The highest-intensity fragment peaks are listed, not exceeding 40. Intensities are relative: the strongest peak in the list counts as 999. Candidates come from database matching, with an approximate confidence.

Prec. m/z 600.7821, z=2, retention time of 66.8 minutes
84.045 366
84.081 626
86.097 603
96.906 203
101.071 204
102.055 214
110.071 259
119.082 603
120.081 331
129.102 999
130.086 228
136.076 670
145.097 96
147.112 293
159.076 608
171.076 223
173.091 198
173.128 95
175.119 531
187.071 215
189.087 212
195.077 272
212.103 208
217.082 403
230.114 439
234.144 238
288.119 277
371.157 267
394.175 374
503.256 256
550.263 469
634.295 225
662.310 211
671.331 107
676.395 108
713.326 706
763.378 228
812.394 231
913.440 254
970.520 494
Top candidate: TGETVYGVC(cam)SK [0.99]
Modified residues: carbamidomethylation on C9; Chemical formula: C50H81N13O19S; Calculated mass: 1199.5492 Da; Precursor error: +0.3 ppm; Measured neutral mass: 1199.550 Da
What each peak is: y1 (147.112) | y2 (234.144) | y3 (394.175) | y5 (550.263) | y6 (713.326) | y7 (812.394) | y8 (913.440) | b2 (159.076) | b3 (288.119) | y1-H2O (129.102) | y1-NH3 (130.086) | b4-H2O (371.157) | imm E-H2O (84.045) | imm K-NH3 (84.081) | imm E (102.055) | imm Y (136.076)

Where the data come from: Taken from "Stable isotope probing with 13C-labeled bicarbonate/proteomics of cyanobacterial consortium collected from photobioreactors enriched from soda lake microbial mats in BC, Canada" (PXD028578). Source organism: Phormidium sp. OSCR. Conditions of this sample: material: cell pellet; treatment: 13C-bicarbonate (2% 13C); setting: stirred photobioreactor, 16:8 h light:dark. Proteins were digested with trypsin. The instrument in this experiment was Q Exactive; ions were fragmented by HCD.